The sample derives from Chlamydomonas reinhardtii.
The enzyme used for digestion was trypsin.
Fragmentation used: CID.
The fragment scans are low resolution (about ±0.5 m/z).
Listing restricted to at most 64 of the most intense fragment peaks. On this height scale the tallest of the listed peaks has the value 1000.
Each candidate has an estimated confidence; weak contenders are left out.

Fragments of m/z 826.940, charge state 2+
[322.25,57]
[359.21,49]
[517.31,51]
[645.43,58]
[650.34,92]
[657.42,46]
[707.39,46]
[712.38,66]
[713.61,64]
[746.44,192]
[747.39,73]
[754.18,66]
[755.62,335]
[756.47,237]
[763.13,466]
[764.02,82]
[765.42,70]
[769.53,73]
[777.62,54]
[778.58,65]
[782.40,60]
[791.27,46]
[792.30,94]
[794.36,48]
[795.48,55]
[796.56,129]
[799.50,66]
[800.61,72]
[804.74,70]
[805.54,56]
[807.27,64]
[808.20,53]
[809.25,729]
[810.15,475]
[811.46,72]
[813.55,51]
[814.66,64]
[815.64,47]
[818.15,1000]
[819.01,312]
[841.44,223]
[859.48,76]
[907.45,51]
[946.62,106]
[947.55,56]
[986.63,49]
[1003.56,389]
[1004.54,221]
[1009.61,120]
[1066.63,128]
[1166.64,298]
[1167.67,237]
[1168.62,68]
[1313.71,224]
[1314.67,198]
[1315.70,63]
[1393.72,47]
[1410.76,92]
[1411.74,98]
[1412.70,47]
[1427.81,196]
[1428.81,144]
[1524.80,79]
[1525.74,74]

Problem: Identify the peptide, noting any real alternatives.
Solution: KPNFYGSLTQAATVR [firm, 99%]

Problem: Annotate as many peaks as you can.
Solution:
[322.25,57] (b3-H2O)
[359.21,49] (unknown)
[517.31,51] (y5)
[645.43,58] (y6)
[650.34,92] (b5)
[657.42,46] (y12(2+))
[707.39,46] (b6)
[712.38,66] (unknown)
[713.61,64] (unknown)
[746.44,192] (y7)
[747.39,73] (y7 isotope)
[754.18,66] (unknown)
[755.62,335] (unknown)
[756.47,237] (unknown)
[763.13,466] (y14(2+))
[764.02,82] (unknown)
[765.42,70] (unknown)
[769.53,73] (unknown)
[777.62,54] (unknown)
[778.58,65] (unknown)
[782.40,60] (unknown)
[791.27,46] (unknown)
[792.30,94] (unknown)
[794.36,48] (b7)
[795.48,55] (unknown)
[796.56,129] (unknown)
[799.50,66] (unknown)
[800.61,72] (unknown)
[804.74,70] (unknown)
[805.54,56] (unknown)
[807.27,64] (unknown)
[808.20,53] (unknown)
[809.25,729] (unknown)
[810.15,475] (unknown)
[811.46,72] (unknown)
[813.55,51] (unknown)
[814.66,64] (unknown)
[815.64,47] (unknown)
[818.15,1000] (parent-H2O(2+))
[819.01,312] (unknown)
[841.44,223] (y8-H2O)
[859.48,76] (y8)
[907.45,51] (b8)
[946.62,106] (y9)
[947.55,56] (y9 isotope)
[986.63,49] (y10-NH3)
[1003.56,389] (y10)
[1004.54,221] (y10 isotope)
[1009.61,120] (unknown)
[1066.63,128] (unknown)
[1166.64,298] (y11)
[1167.67,237] (y11 isotope)
[1168.62,68] (unknown)
[1313.71,224] (y12)
[1314.67,198] (y12 isotope)
[1315.70,63] (unknown)
[1393.72,47] (unknown)
[1410.76,92] (y13-NH3)
[1411.74,98] (y13-NH3 isotope)
[1412.70,47] (unknown)
[1427.81,196] (y13)
[1428.81,144] (y13 isotope)
[1524.80,79] (y14)
[1525.74,74] (y14 isotope)

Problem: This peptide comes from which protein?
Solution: inositol-3-phosphate synthase (CHLRE_03g180250v5, A8IDE6), residues 95 to 109.

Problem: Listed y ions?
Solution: y5, y6, y7, y8, y9, y10, y11, y12, y13 and y14.

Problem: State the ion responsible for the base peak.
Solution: Ion: parent-H2O(2+). m/z: 818.15. Corresponds to the whole peptide after loss of water.